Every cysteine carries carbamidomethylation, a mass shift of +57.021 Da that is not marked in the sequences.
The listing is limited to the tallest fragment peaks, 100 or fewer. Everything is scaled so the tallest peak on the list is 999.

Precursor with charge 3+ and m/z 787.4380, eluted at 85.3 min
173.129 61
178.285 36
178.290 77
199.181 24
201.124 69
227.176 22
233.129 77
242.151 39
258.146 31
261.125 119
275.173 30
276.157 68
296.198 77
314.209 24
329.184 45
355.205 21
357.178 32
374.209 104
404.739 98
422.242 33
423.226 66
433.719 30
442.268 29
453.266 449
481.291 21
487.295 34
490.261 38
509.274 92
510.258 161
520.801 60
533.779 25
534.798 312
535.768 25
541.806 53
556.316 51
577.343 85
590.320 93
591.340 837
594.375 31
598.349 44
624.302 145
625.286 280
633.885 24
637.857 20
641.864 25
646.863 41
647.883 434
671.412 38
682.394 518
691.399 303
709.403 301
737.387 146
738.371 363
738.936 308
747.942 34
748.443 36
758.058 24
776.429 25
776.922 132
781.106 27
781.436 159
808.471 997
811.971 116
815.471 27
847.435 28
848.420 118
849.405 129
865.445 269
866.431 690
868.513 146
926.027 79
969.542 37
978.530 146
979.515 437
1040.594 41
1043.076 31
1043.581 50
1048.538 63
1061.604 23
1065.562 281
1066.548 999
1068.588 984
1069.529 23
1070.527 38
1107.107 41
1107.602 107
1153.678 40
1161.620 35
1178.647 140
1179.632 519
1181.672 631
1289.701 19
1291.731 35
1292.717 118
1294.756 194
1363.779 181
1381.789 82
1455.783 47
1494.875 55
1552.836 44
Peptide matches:
1. RPQVLDVPYLLSIQLDSFQ[Deamidated]K	0.95
Formula: C109H174N26O32 | Error: +5.7 ppm | Bond coverage: 16 of 19 | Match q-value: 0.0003 | Organism: Escherichia coli | Observed mass: 2359.292 Da | Residues the ladder does not order: R1-V4
Ion assignments:
276.157  y2 +Q[Deamidated]K
423.226  y3 +F
510.258  y4 +S
625.286  y5 +D
738.371  y6 +L
866.431  y7 +Q
433.719  y7^2+
979.515  y8 +I
490.261  y8^2+
1066.548  y9 +S
533.779  y9^2+
1179.632  y10 +L
590.320  y10^2+
1292.717  y11 +L
646.863  y11^2+
1455.783  y12 +Y
1552.836  y13 +P
776.922  y13^2+
481.291  b4
594.375  b5 +L
709.403  b6 +D
355.205  b6^2+
808.471  b7 +V
404.739  b7^2+
453.266  b8^2+ +P
1068.588  b9 +Y
534.798  b9^2+
1181.672  b10 +L
591.340  b10^2+
1294.756  b11 +L
647.883  b11^2+
1381.789  b12 +S
691.399  b12^2+
1494.875  b13 +I
747.942  b13^2+
811.971  b14^2+ +Q
868.513  b15^2+ +L
926.027  b16^2+ +D
969.542  b17^2+ +S
1043.076  b18^2+ +F
1107.602  b19^2+ +Q[Deamidated]
258.146  y2-18
848.420  y7-18
849.405  y7-17
1048.538  y9-18
1161.620  y10-18
637.857  y11-18^2+
577.343  b5-17
1363.779  b12-18
682.394  b12-18^2+
738.936  b13-18^2+
1040.594  a9
1153.678  a10
781.436  parent-18^3+
173.129  int LS-28
199.181  int LL-28
201.124  int LS
227.176  int LL
233.129  int PY-28
242.151  int IQ
261.125  int PY
296.198  int LLS-18
314.209  int LLS
329.184  int SIQ
357.178  int QLD
374.209  int PYL
442.268  int LSIQ
487.295  int PYLL
748.443  b13^2+ M+1
1043.581  b18^2+ M+1

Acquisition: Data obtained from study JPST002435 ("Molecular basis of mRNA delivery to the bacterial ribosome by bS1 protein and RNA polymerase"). The sample derives from Escherichia coli. The study examines how the 30S ribosomal subunit is recruited to mRNAs by ribosomal protein bS1 and RNA polymerase, combining cryo-EM, single-molecule fluorescence and whole-cell cross-linking mass spectrometry. These runs are peptide size-exclusion fractions of one cross-linked E. coli sample enriched by RNA polymerase (RpoB) pull-down, each injected once or twice. The sample: fraction: peptide SEC fraction 7. Proteins were proteolysed with trypsin. Setup: Orbitrap Fusion Lumos, HCD.